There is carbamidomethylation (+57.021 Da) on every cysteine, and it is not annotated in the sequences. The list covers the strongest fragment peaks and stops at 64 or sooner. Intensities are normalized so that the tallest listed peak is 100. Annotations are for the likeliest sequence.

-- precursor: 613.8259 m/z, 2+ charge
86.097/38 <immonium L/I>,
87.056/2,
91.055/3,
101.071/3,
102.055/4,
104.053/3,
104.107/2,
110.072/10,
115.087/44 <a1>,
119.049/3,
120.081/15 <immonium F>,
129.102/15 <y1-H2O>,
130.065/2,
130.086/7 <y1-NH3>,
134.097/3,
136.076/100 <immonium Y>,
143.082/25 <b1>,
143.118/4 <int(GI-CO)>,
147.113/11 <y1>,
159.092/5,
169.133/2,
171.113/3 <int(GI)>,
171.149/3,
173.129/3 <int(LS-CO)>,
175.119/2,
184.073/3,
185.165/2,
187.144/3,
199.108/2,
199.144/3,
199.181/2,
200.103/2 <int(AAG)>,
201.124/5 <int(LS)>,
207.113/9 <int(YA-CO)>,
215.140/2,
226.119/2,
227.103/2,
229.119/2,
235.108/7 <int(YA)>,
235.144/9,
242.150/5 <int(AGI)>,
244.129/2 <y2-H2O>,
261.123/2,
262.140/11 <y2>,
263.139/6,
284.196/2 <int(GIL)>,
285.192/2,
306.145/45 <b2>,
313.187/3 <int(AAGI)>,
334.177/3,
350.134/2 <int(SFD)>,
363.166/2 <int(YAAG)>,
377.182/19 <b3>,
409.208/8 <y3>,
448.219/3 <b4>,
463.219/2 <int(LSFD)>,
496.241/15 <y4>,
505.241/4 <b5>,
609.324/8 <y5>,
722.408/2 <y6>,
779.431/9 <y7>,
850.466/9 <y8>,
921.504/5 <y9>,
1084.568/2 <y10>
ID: [Carbamyl]-VYAAGILSFDK (confidence 0.90)
Modifications: carbamylation on the N-terminus
Calculated monoisotopic mass: 1225.6343 Da
Cleavages seen: 10 of 10
Measured neutral mass: 1225.637 Da

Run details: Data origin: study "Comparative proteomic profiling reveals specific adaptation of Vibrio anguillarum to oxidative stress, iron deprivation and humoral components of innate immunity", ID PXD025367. Experimental condition: organism: Vibrio anguillarum. Proteolysis was carried out with trypsin. The mass spectrometer used was Q Exactive, with HCD as the fragmentation method.